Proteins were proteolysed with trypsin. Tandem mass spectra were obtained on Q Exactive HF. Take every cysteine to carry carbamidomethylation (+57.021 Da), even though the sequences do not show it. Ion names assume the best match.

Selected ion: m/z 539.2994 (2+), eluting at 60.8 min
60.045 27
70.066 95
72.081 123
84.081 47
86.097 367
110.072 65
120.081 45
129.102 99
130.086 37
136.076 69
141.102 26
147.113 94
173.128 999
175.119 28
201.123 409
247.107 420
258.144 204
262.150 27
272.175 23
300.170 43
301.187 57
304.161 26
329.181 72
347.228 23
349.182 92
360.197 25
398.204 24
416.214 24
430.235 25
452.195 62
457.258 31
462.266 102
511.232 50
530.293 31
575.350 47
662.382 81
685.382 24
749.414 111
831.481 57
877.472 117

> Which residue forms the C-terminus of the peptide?
Residue: arginine (R).

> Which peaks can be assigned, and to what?
175.119 = y1 +R; 262.150 = y2 +S; 349.182 = y3 +S; 462.266 = y4 +L; 575.350 = y5 +L; 662.382 = y6 +S; 749.414 = y7 +S; 877.472 = y9 +GA; 201.123 = b2 +SL; 258.144 = b3 +G; 329.181 = b4 +A; 416.214 = b5 +S; 430.235 = y9-H2O^2+; 398.204 = b5-H2O; 60.045 = a1; 173.128 = a2; 301.187 = a4; 530.293 = prec-H2O^2+; 86.097 = imm L/I

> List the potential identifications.
1. SLGASSLLSSR (prob. 99%)

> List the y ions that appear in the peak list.
y1, y2, y3, y4, y5, y6, y7 and y9.

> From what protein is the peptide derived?
mitochondrial processing peptidase (CNAG_03507, J9VYC1), residues 279 to 289.

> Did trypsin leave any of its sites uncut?
None were missed.

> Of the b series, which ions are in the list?
b2, b3, b4 and b5.